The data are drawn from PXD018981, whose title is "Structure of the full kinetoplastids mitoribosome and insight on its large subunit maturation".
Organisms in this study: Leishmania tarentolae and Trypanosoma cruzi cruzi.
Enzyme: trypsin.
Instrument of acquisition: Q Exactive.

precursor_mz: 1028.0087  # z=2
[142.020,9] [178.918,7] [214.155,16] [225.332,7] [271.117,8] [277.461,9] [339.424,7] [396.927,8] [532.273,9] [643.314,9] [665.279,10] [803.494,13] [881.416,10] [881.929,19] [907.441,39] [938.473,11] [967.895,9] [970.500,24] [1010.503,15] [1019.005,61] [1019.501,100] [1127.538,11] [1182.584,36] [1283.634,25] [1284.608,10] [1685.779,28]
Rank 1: QIKGTEDTPDNRPQAQISG, probability 90%
Mods: none
Chemical formula: C84H139N27O33
Monoisotopic mass: 2054.0029 Da
Mass error: -0.0 ppm
Matched intensity: 73%
Bond coverage: 5 of 18
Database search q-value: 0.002
Protein: Ribosomal protein L23 (ECC02_003603, A0A7J6Y9U7)
Organism: Trypanosoma cruzi
Observed mass: 2054.003 Da
Matched peaks:
214.16	a2
881.42	b16-H2O++
881.93	b16-NH3++
907.44	y17++
938.47	b17-NH3++
970.50	b9
1019.01	precursor-H2O++
1019.50	precursor-NH3++
1182.58	y11
1283.63	y12
1685.78	y16